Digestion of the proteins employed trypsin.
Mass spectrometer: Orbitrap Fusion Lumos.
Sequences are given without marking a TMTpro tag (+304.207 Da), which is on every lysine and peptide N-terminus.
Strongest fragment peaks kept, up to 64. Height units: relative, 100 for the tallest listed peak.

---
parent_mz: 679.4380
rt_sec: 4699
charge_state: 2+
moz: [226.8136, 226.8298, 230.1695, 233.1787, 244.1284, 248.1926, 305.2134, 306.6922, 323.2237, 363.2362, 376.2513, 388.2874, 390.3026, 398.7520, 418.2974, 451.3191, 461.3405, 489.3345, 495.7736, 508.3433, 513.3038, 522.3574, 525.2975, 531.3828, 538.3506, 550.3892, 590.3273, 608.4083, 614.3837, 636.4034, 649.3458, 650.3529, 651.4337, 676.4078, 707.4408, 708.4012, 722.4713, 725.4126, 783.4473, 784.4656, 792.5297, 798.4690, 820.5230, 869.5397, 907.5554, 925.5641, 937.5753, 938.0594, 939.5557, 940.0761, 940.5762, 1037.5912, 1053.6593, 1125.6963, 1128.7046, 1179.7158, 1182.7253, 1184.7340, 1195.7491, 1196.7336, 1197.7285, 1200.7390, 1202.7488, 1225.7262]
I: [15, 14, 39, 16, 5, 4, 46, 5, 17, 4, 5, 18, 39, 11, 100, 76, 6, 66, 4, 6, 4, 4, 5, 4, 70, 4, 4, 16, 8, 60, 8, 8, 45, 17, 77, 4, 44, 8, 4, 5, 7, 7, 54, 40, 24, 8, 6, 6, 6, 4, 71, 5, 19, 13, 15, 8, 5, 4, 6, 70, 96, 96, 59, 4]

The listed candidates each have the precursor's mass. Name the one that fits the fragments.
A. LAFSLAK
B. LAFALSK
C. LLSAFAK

Candidate B, LAFALSK.

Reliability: 0.98
Peaks accounted for: 418.2974 -> b1; 707.4408 -> b4; 451.3191 -> y1; 940.5762 -> y6; 538.3506 -> y2; 489.3345 -> b2; 636.4034 -> b3; 820.5230 -> b5; 305.2134 -> cleaved tag; 651.4337 -> y3; 722.4713 -> y4; 869.5397 -> y5; 390.3026 -> a1; 907.5554 -> b6; 608.4083 -> a3; 792.5297 -> a5; 461.3405 -> a2